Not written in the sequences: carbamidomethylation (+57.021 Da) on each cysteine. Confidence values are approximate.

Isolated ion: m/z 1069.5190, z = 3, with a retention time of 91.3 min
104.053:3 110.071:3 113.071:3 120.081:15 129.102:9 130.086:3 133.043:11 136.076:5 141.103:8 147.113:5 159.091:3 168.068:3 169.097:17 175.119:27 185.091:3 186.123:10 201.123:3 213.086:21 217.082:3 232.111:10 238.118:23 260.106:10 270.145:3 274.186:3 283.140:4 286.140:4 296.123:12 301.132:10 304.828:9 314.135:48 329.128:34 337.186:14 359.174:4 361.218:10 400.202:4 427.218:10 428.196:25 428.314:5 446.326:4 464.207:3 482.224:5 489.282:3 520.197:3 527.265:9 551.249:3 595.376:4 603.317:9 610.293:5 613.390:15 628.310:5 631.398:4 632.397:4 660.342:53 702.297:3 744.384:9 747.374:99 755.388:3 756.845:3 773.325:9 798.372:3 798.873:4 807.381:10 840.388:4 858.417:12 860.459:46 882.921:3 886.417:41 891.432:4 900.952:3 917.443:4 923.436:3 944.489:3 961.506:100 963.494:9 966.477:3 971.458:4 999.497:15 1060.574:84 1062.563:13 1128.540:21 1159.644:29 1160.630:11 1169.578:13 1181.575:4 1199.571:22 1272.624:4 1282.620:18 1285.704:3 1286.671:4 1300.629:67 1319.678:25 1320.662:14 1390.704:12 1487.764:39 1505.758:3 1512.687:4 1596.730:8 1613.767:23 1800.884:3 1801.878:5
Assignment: [Acetyl]-MGMEAVM[Oxidation]ALLEATPDTPACVVTLSGNQSVR
Estimated probability: 50%
Not ruled out: [Acetyl]-MGM[Oxidation]EAVMALLEATPDTPACVVTLSGNQSVR (confidence 35%); [Acetyl]-M[Oxidation]GMEAVMALLEATPDTPACVVTLSGNQSVR (confidence 5%)
Same sequence; the site is what is uncertain.
Protein match: ATP-dependent 6-phosphofructokinase, liver type (PFKL, P17858)
Protein positions: 316-345
Neutral mass: 3205.535 Da
Interpreted peaks, taking the likeliest candidate:
y9	961.506
y7	747.374
y10	1060.574
y6	660.342
int TPD	314.135
y8	860.459
y14	1487.764
int PAC	329.128
y11	1159.644
y1	175.119
y12	1319.678
int PACV	428.196
int PD	213.086
int PA	169.097
y13	1390.704
int TPD-H2O	296.123
C(cam) immonium	133.043
int CV	260.106
int CV-CO	232.111
y3	361.218
y14^2	744.384
int PACVV	527.265
y5	603.317
int PA-CO	141.103
y17 isotope	1801.878
int PDTPA	482.224
int PACVVT	628.310
int CVV	359.174
M immonium	104.053
y2	274.186
y17	1800.884
int DT	217.082
int ATP	270.145
int VT	201.123
y9-NH3	944.489
y17^2	900.952
y4	489.282
int PD-CO	185.091

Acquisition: Source species: Homo sapiens. Sample details: material: liver tissue; method: LC-MS/MS, Q Exactive HF. Protease used: trypsin. Fragmented by HCD.